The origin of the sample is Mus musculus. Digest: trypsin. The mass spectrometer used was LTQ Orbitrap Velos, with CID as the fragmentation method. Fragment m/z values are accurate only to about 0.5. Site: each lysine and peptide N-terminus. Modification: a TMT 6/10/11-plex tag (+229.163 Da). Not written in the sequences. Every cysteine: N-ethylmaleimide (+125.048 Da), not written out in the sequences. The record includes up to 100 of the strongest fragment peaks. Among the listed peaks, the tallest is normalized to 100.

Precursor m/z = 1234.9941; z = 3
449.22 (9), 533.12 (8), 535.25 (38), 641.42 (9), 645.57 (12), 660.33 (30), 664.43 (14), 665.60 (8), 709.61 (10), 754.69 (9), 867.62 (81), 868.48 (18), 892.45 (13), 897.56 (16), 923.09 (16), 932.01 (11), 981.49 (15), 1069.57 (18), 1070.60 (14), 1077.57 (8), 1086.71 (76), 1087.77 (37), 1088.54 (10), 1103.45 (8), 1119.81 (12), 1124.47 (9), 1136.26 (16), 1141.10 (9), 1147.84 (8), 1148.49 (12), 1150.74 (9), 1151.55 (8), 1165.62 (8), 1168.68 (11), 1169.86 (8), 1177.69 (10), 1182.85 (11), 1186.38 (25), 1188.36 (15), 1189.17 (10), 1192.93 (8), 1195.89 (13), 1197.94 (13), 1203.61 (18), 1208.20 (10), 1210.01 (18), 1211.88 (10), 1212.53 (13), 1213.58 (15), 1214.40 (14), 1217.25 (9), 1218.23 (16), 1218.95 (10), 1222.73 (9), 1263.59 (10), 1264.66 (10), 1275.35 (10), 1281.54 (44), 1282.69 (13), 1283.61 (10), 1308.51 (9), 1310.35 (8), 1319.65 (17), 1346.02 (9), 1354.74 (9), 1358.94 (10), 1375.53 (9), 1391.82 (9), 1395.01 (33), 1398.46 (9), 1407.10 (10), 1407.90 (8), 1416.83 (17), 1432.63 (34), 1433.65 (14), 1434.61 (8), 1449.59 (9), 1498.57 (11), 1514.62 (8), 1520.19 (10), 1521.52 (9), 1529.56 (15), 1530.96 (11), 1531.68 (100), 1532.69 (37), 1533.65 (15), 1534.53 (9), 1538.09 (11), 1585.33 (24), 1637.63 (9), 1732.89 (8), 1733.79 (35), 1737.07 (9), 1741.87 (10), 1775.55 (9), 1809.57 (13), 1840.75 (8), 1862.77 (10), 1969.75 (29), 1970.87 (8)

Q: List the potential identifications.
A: YASICQQNGIVPIVEPEILPDGDHDLKR
Est. probability: 99%

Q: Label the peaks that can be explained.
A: y3 (645.57); y5 (897.56); y5++ (449.22); y7 (1069.57); y7++ (535.25); y9 (1281.54); y9++ (641.42); y13 (1733.79); y13++ (867.62); y14 (1862.77); y14++ (932.01); y15++ (981.49); y17++ (1086.71); y18++ (1136.26); y19++ (1192.93); y24++ (1520.19); b4 (664.43); b5 (892.45); b7 (1148.49); b9 (1319.65); b9++ (660.33); b10 (1432.63); b11 (1531.68); b13 (1741.87); b14 (1840.75); b15 (1969.75); b19++ (1211.88); b22++ (1346.02); b25++ (1529.56); y9-H2O (1263.59); y9-NH3 (1264.66); b3-H2O (533.12); b11-NH3 (1514.62); b23-H2O++ or y10 (1395.01); b4 isotope (665.60); y7 isotope (1070.60); y9 isotope (1282.69); b10 isotope (1433.65); b11 isotope (1532.69); b15 isotope (1970.87)